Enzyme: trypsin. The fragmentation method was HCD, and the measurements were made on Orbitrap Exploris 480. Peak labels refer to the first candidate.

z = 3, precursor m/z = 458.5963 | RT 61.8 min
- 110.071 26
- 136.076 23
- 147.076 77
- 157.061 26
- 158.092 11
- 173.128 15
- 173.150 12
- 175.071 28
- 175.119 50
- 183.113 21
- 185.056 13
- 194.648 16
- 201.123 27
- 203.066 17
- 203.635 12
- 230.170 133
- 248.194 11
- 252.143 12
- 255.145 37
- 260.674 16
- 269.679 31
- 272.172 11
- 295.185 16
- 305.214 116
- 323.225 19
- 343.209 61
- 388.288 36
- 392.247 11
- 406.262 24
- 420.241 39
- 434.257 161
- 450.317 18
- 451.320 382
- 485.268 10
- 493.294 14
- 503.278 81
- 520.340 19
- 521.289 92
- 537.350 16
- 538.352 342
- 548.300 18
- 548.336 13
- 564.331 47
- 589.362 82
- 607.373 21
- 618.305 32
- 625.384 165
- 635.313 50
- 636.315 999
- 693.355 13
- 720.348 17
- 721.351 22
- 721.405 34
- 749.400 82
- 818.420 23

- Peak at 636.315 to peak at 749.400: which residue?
  The spacing comes out at 113.085. That corresponds to leucine or isoleucine (L/I), residue mass 113.084.

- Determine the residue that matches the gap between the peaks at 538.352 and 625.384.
  The gap is 87.032, which matches serine (S), residue mass 87.032.

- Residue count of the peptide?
  Length: 7 residues.

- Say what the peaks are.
  451.320 y1 +K[TMTpro], 538.352 y2 +S, 269.679 y2++, 625.384 y3 +S, 434.257 b1 +[TMTpro]-E, 521.289 b2 +S, 636.315 b3 +D, 749.400 b4 +L, 520.340 y2-H2O, 260.674 y2-H2O++, 607.373 y3-H2O, 503.278 b2-H2O, 618.305 b3-H2O, 818.420 b5-H2O, 406.262 a1, 493.294 a2, 721.405 a4, 147.076 internal SS-CO, 157.061 internal SS-H2O, 173.128 internal LS-CO, 175.071 internal SS, 183.113 internal LS-H2O, 185.056 internal SD-H2O, 201.123 internal LS, 203.066 internal SD, 305.214 whole tag

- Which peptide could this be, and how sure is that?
  [TMTpro]-ESDLSSK[TMTpro] [firm]

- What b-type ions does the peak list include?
  b1, b2, b3 and b4.